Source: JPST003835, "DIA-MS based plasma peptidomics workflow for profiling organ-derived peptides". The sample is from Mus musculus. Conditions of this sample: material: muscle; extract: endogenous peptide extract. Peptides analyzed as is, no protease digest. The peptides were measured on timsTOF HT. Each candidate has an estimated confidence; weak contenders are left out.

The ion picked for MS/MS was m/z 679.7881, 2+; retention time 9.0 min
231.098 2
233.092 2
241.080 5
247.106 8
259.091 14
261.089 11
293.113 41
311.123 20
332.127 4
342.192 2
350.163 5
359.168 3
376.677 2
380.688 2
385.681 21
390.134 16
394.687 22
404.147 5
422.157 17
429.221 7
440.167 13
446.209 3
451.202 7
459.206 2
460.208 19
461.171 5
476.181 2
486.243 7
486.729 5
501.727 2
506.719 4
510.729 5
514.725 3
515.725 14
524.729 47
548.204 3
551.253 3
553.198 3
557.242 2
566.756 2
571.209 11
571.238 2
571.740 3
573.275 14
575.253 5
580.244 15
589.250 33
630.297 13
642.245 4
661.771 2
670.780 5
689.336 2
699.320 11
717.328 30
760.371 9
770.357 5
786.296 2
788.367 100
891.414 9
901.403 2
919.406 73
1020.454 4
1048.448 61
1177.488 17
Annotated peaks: 311.12 y2; 440.17 y3; 571.21 y4; 642.25 y5; 786.30 y7; 342.19 b4; 429.22 b5; 486.24 b6; 573.28 b7; 630.30 b8; 717.33 b9; 359.17 b9 2+; 788.37 b10; 394.69 b10 2+; 919.41 b11; 460.21 b11 2+; 1048.45 b12; 524.73 b12 2+; 1177.49 b13; 589.25 b13 2+; 293.11 y2-H2O; 422.16 y3-H2O; 553.20 y4-H2O; 699.32 b9-H2O; 350.16 b9-H2O 2+; 770.36 b10-H2O; 385.68 b10-H2O 2+; 901.40 b11-H2O; 451.20 b11-H2O 2+; 515.73 b12-H2O 2+; 580.24 b13-H2O 2+; 689.34 a9; 760.37 a10; 891.41 a11; 1020.45 a12; 670.78 parent-H2O 2+; 231.10 EE-CO internal; 259.09 EE internal; 261.09 ME internal; 332.13 AME internal; 390.13 MEE internal; 461.17 AMEE internal
Leading candidate: RAGGSGSGSAMEEY - 0.99
Modifications: none
Monoisotopic mass: 1357.5568 Da
Precursor mass error: +3.5 ppm
Bond coverage: 10 of 13
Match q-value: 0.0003
Taxon: Mus musculus
Measured neutral mass: 1357.562 Da